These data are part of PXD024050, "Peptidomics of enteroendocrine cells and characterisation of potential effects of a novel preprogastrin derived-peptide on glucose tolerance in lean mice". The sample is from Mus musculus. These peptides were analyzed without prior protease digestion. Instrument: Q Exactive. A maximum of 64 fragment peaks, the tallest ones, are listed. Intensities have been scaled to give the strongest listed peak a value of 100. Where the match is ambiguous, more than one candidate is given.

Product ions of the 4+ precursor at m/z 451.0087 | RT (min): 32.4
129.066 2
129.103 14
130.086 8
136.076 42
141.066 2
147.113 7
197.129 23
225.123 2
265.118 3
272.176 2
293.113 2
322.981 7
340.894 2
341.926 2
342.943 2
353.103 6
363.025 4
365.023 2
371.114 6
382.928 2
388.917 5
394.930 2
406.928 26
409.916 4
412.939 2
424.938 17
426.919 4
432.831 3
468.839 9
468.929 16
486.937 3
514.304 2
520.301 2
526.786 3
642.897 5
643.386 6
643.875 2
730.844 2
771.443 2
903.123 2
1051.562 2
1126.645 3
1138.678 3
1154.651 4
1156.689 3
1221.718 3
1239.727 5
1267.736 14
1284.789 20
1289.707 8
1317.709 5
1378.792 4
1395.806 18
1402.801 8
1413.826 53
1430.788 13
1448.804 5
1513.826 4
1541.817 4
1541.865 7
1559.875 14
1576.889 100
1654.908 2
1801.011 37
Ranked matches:
1) [Gln->pyro-Glu]-QLYENKPRRPYILK 0.90
Calculated mass: 1800.0046 Da
Mass error: +0.6 ppm
Bond coverage: 5 of 13
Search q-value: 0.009
From protein: Neurotensin/neuromedin N (Nts, Q9D3P9)
Protein's organism: Mus musculus
Measured neutral mass: 1800.006 Da
Order not fixed by the main ion series: Q1-L2, N5-I12
Identified fragments: 147.113 -> y1, 1284.789 -> y10, 642.897 -> y10^2, 1413.826 -> y11, 1576.889 -> y12, 225.123 -> b2, 1541.817 -> b12, 1654.908 -> b13, 129.103 -> y1-18, 130.086 -> y1-17, 1395.806 -> y11-18, 1559.875 -> y12-17, 197.129 -> a2, 1513.826 -> a12, 1801.011 -> p, 265.118 -> internal YE-28, 293.113 -> internal YE, 136.076 -> immonium Y